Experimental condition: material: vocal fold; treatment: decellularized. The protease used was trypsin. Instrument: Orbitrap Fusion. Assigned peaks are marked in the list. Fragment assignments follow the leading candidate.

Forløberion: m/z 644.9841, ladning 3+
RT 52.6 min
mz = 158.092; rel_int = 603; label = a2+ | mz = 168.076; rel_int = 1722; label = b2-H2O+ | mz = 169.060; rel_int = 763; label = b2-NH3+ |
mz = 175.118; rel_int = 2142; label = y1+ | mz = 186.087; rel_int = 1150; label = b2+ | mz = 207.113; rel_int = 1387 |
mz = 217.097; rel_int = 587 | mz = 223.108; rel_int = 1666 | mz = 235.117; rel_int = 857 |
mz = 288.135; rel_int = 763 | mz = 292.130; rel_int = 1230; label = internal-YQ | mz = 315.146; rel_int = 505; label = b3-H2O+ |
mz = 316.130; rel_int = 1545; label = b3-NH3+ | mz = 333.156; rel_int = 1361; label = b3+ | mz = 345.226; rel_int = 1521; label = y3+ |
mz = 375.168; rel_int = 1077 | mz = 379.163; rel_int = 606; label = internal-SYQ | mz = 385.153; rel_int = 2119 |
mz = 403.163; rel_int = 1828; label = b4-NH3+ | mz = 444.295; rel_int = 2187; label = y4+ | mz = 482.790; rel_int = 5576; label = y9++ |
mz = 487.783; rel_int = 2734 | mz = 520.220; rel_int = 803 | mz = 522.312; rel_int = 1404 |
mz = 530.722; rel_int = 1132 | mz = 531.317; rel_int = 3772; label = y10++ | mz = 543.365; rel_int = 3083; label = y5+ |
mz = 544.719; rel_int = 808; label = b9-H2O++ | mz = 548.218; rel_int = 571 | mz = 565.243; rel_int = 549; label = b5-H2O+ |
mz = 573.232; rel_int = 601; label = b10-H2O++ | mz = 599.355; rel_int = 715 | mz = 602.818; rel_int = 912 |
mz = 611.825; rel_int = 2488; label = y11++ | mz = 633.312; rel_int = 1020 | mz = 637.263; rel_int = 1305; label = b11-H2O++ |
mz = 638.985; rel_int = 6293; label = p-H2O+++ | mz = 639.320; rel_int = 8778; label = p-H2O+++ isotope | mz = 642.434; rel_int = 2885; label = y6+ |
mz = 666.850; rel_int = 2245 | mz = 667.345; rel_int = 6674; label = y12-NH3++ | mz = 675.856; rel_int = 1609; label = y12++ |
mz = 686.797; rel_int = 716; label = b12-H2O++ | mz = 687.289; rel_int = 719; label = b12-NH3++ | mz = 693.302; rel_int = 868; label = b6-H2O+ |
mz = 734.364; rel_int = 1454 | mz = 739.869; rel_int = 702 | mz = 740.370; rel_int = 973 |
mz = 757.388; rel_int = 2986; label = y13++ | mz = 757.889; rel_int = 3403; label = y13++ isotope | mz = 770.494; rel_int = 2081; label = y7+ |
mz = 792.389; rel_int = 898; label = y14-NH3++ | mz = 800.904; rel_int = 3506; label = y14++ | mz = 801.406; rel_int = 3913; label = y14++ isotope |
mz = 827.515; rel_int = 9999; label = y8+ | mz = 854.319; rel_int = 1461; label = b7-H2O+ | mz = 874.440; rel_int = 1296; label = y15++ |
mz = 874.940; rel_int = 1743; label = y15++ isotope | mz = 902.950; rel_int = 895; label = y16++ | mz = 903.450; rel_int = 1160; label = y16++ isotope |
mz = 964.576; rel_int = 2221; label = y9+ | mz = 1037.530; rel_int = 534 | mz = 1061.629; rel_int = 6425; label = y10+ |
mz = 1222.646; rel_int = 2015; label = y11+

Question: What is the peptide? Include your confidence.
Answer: QGFSYQC(cm)PHGQVVVAVR [99%]